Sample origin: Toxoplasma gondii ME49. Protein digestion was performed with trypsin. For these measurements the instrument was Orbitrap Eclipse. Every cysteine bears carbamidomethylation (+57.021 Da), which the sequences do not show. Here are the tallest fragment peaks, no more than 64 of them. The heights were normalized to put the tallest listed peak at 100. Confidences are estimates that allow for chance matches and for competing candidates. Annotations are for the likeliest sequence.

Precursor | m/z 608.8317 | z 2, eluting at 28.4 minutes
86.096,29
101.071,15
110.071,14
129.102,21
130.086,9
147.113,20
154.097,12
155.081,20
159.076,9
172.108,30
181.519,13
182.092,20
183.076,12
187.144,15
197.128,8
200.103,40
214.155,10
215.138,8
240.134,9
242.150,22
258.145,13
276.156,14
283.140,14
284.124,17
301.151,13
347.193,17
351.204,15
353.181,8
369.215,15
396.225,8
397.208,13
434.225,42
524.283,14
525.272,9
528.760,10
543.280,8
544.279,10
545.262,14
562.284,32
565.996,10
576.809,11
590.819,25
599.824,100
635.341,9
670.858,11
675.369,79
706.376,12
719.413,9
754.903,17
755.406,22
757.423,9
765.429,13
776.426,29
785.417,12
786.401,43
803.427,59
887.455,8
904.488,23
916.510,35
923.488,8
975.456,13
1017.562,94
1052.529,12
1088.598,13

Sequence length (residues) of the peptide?
Its length is 11 residues.

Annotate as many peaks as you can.
y_1 (147.113), y_2 (276.156), y_3 (347.193), y_4 (434.225), y_5 (562.284), y_6 (675.369), y_7 (803.427), y_8 (916.510), y_9 (1017.562), y_10 (1088.598), b_2 (200.103), b_3 (301.151), y_1-H2O (129.102), y_1-NH3 (130.086), y_2-H2O (258.145), y_5-H2O (544.279), y_5-NH3 (545.262), y_7-H2O (785.417), y_7-NH3 (786.401), b_2-H2O (182.092), b_2-NH3 (183.076), b_3-H2O (283.140), b_3-NH3 (284.124), b_4-H2O (396.225), b_4-NH3 (397.208), b_5-H2O (524.283), b_5-NH3 (525.272), b_7-H2O (765.429), b_9-H2O (923.488), b_10-H2O (1052.529), a_1 (101.071), a_2 (172.108), precursor-H2O++ (599.824), internal-SA (159.076), internal-TL-CO (187.144), internal-TL-H2O (197.128), internal-LQ-CO (214.155), internal-TL (215.138), internal-LQ (242.150), imm. L/I (86.096)

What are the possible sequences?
{"QATLQLQSAEK": "99%"}

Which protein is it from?
Uncharacterized protein (TGME49_269290, S8GIN8), residues 1950 to 1960.

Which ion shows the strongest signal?
The peak at m/z 599.824 is assigned to precursor-H2O++, which represents the whole peptide after loss of water.